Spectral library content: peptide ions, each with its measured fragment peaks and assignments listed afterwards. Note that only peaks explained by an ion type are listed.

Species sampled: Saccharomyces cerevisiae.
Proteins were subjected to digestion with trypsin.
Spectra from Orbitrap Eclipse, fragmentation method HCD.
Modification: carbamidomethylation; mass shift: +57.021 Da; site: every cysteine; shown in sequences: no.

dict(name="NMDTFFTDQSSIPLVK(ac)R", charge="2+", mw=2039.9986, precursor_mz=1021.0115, productMz=np.array([175.120,201.124,211.145,218.097,246.091,345.226,361.118,444.155,444.294,462.167,591.221,637.405,654.431,756.300,767.516,854.546,941.578,1069.638,1184.666,1285.714,1432.783,1579.854,1795.922]), intensity=np.array([26,7,5,8,18,18,13,15,5,7,6,10,100,8,8,16,31,30,28,54,45,22,10]), assignment=["y1","internal-SI","internal-IP","a2","b2","y2","b3","b4-18","y3","b4","b5-18","y5-17","y5","b6","y6","y7","y8","y9","y10","y11","y12","y13","y15"])
P(correct): 0.99

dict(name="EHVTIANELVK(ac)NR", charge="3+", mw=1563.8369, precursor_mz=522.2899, productMz=np.array([175.120,267.110,289.163,366.178,449.216,459.269,558.338,562.301,580.312,651.348,671.422,765.390,800.463,876.418,894.433]), intensity=np.array([50,10,16,18,14,61,100,29,15,19,33,17,18,10,32]), assignment=["y1","b2","y2","b3","b4-18","y3","y4","b5-18","b5","b6","y5","b7","y6","b8-18","b8"])
P(correct): 0.99